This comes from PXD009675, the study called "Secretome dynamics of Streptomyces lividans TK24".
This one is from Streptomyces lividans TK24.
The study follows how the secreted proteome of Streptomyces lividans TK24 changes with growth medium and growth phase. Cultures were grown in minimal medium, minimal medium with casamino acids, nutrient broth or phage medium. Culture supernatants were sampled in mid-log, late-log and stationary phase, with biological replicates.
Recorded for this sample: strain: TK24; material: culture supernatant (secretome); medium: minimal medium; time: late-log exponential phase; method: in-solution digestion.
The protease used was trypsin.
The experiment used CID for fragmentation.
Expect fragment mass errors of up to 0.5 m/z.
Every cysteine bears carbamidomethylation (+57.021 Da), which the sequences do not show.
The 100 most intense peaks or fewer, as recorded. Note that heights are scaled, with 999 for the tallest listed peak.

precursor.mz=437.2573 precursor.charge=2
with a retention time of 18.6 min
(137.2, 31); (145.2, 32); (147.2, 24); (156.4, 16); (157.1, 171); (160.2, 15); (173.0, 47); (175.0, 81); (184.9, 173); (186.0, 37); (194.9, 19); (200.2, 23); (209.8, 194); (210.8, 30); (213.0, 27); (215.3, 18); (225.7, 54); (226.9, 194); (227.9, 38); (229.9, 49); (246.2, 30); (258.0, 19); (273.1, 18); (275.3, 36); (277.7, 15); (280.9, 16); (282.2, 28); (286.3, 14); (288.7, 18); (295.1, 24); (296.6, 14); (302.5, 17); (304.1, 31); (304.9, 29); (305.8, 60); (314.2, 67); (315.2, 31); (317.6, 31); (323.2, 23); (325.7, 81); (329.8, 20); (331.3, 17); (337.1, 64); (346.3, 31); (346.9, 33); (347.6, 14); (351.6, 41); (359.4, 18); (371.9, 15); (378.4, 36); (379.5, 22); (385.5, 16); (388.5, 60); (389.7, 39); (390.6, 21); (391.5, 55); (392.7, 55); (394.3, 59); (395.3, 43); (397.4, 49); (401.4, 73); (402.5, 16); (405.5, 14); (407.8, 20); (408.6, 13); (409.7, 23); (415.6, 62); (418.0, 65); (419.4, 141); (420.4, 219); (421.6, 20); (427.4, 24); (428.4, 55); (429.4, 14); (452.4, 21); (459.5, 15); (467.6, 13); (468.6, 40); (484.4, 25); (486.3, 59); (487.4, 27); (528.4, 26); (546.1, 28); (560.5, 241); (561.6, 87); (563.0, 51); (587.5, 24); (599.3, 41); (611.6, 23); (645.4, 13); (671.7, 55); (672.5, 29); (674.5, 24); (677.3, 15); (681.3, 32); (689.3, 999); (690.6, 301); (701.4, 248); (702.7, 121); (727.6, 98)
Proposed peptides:
1. ALETALGAK	0.99
Calculated mass: 872.4967 Da; Intensity explained: 31%; Protein: ABC-transporter metal-binding lipoprotein (SLIV_25160, A0ABM5R6K6); Residues the ladder does not order: A1-L2, T4-A5, G7-A8
Fragment annotation: 147.2 -> y1; 275.3 -> y3; 560.5 -> y6; 689.3 -> y7; 314.2 -> b3; 486.3 -> b5; 727.6 -> b8; 397.4 -> b4-H2O; 157.1 -> a2; 561.6 -> y6+i